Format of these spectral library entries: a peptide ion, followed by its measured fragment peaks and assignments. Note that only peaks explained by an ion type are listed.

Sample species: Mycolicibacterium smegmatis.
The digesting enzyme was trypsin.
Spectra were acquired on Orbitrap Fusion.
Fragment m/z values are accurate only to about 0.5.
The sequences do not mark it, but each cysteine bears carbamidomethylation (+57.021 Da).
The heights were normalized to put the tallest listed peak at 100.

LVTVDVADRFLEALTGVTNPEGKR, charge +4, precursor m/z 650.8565
    picco 175.2: 13 "y1"
    picco 185.2: 100 "a2"
    picco 213.2: 34 "b2"
    picco 293.9: 13 "y5++"
    picco 314.3: 10 "b3"
    picco 360.3: 12 "y3"
    picco 401.4: 10 "y7++"
    picco 479.5: 10 "y9++"
    picco 530.0: 16 "y10++"
    picco 586.4: 45 "y5"
    picco 587.4: 16 "y5 13C"
    picco 700.4: 18 "y6"
    picco 797.1: 10 "y22+++"
    picco 801.5: 39 "y7"
    picco 802.5: 21 "y7 13C"
    picco 900.6: 8 "y8"
    picco 957.6: 35 "y9"
    picco 958.6: 17 "y9 13C"
    picco 987.8: 13 "y18++"
    picco 1058.6: 26 "y10"
    picco 1059.6: 17 "y10 13C"
    picco 1095.0: 28 "y20++"
Certainty: 0.99